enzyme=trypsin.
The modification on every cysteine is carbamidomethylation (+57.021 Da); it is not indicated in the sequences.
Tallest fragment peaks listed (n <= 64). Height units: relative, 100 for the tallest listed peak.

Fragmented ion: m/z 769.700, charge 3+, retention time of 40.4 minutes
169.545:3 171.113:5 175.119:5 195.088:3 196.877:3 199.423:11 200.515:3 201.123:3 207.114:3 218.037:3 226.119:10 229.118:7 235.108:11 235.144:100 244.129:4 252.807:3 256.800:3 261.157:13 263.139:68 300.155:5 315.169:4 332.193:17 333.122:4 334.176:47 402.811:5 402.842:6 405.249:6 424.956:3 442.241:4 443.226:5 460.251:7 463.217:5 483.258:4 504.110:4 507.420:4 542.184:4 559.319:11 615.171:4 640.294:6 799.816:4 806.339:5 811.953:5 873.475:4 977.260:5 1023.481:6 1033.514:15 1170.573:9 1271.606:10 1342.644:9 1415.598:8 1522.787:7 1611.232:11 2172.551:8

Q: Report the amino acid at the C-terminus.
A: Lysine, symbol K.

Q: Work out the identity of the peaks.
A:
ion	m/z
y2 +NK	261.16
y3 +A	332.19
y4 +Q	460.25
y5 +V	559.32
y8 +NSL	873.48
y9 +C	1033.51
y10 +H	1170.57
y11 +T	1271.61
y12 +A	1342.64
b2 +VY	263.14
b3 +A	334.18
y2-17	244.13
y3-17	315.17
y4-18	442.24
y4-17	443.23
a2	235.14
int AV	171.11
int SL	201.12
int YA-28	207.11
int VE	229.12
int YA	235.11
int AVE	300.16
int SNM	333.12
int YAVE	463.22

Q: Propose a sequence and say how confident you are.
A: VYAVEASNMATHCNSLVQANK
Confidence: very strong

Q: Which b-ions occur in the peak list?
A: b2 and b3.

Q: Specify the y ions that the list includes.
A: y2, y3, y4, y5, y8, y9, y10, y11 and y12.

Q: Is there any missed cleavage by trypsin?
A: No.